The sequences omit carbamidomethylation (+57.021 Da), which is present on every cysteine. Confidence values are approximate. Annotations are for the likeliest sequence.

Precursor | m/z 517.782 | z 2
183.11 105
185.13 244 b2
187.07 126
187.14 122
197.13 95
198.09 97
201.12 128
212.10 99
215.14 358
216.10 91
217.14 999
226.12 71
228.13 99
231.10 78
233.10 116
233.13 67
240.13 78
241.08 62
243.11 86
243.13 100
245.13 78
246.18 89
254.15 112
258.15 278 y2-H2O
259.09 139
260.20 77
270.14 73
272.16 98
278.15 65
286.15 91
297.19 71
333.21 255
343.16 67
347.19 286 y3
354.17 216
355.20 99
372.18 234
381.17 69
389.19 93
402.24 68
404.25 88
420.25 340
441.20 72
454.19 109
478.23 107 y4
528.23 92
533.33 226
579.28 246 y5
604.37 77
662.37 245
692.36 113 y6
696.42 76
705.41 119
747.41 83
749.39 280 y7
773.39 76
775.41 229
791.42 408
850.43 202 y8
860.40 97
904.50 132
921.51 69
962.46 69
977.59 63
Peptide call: ALTGLTMAEK
Chance of being right: 0.99
Lower-ranked matches: none found
Matched intensity: 19%
Observed mass: 1033.549 Da
Termini: one end was not made by the enzyme
Order not fixed by the main ion series: A1-L2, A8-K10

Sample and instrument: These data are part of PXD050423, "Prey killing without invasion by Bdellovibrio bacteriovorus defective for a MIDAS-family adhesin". The sample: organism: Escherichia coli prey with Bdellovibrio bacteriovorus predator; strain: B. bacteriovorus HD100 Δbd0875 on E. coli S17-1; material: empty bdelloplasts enriched by Percoll gradient; genotype: predator deletion of bd0875 (MIDAS adhesin). The digesting enzyme was trypsin. Spectra were acquired by HCD fragmentation; the instrument was Q Exactive.